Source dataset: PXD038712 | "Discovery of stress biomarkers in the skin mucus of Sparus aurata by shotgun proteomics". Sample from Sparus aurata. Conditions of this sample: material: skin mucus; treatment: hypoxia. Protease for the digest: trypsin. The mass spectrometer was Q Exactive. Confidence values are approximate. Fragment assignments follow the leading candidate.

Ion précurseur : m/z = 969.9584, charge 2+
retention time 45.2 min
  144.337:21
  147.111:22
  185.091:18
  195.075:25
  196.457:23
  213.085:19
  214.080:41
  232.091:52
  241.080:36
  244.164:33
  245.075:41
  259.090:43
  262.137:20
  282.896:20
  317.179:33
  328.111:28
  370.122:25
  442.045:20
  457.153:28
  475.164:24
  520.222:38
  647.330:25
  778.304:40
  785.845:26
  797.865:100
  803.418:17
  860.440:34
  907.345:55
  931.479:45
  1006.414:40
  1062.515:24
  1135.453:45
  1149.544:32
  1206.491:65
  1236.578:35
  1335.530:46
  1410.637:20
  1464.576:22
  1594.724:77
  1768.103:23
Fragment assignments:
y1	147.111
y2	244.164
y6	647.330
y8	803.418
y9	860.440
y10	931.479
y11	1062.515
y12	1149.544
y13	1236.578
y15	1410.637
y17	1594.724
y17^2	797.865
b3	232.091
b3-H2O	214.080
PS internal	185.091
Rank 1: SSGLPSSSSSMAGGVSQTSPK
Conf.: 99%
Modified residues: none
Molecular formula: C77H131N23O33S
Calculated monoisotopic mass: 1937.9000 Da
Mass error: +1.1 ppm
Protein match: Interferon regulatory factor 2 binding protein 1 (irf2bp1, A0A671VB15)
Protein positions: 236-256
Organism: Sparus aurata
Residues the ladder does not order: S1-G3, P5-S6, G14-V15, S16-S19